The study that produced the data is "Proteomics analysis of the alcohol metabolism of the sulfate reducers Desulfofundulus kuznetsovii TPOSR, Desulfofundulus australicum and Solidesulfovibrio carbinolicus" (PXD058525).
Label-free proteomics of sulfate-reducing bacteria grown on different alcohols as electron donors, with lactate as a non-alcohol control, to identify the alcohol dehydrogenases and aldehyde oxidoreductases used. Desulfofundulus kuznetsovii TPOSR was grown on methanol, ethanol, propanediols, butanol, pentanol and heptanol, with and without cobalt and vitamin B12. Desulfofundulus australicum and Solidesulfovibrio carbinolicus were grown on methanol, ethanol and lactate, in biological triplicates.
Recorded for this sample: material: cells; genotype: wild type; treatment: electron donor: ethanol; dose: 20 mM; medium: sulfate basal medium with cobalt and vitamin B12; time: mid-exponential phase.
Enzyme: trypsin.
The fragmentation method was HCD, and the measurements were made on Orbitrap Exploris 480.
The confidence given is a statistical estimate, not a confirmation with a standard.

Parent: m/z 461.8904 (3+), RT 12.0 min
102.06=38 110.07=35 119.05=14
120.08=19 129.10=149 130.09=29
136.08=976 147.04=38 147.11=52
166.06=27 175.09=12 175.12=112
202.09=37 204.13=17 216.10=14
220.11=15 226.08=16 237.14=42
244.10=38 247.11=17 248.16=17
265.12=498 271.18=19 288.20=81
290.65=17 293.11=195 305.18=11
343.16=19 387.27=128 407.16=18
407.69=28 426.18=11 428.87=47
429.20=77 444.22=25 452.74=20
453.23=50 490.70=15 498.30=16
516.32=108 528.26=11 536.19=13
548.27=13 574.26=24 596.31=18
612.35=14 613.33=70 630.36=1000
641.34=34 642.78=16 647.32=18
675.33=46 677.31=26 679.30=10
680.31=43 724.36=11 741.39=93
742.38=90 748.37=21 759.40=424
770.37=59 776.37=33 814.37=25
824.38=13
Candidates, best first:
1. VHFWHENETGK | 0.90
Modifications: none
Monoisotopic mass: 1382.6367 Da
Share of listed intensity explained: 11%
Bonds covered: 8 of 10
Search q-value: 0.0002
Protein match: DNA primase (C3Y92_02275, A0A4P6HXX7)
Precursor neutral mass: 1382.649 Da
Fragment ions:
129.10: y1-H2O
147.11: y1
428.87: y10^3
237.14: b2
102.06: imm. E
110.07: imm. H
130.09: y1-NH3
407.69: y7^2
677.31: y6
814.37: y7
574.26: y9^2
120.08: imm. F
204.13: y2
642.78: y10^2
548.27: y5
305.18: y3
Another precursor seems to contribute: YENEVIR, charge 2, m/z 461.74; its peaks: y1 175.12, y2 288.20, b2 293.11, y3 387.27, b3 407.16, y4 516.32, y5 630.36, y6 759.40